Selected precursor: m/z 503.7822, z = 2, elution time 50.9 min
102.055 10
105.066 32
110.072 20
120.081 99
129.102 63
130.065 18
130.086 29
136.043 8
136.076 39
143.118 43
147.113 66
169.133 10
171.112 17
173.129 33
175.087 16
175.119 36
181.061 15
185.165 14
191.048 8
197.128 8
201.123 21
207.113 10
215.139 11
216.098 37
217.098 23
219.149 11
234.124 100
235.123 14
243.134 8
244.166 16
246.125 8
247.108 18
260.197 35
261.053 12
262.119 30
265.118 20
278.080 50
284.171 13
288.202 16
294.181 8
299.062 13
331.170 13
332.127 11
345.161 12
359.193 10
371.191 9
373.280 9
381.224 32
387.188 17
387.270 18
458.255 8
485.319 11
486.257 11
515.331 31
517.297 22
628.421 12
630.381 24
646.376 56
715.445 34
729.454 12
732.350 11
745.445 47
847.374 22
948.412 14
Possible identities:
  NFVGTDIIK	almost certain
Molecular formula: C46H75N11O14
Monoisotopic mass: 1005.5495 Da
Backbone bonds with an ion: 5 of 8
Protein: Kinetochore-associated protein 1 (Kntc1, Q8C3Y4)
Position in protein: 247-255
Protein's organism: Mus musculus
Observed mass: 1005.550 Da
Order not fixed by the main ion series: N1-F2, G4-D6
Matched peaks: 120.081: Imm-F, 129.102: y1-H2O, 130.086: y1-NH3, 147.113: y1, 234.124: a2, 260.197: y2, 262.119: b2, 373.280: y3, 387.188: int GTDI, 646.376: y6, 745.445: y7

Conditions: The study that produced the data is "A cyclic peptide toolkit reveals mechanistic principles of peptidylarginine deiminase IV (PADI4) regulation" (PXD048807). Source organism: Mus musculus. Sample conditions: strain: E14 mouse embryonic stem cells; material: cell lysate; genotype: stable expression of human PADI4; extract: cyclic peptide pull-down. The proteins underwent trypsin digestion. The measurements used Q Exactive as the mass spectrometer and HCD for fragmentation.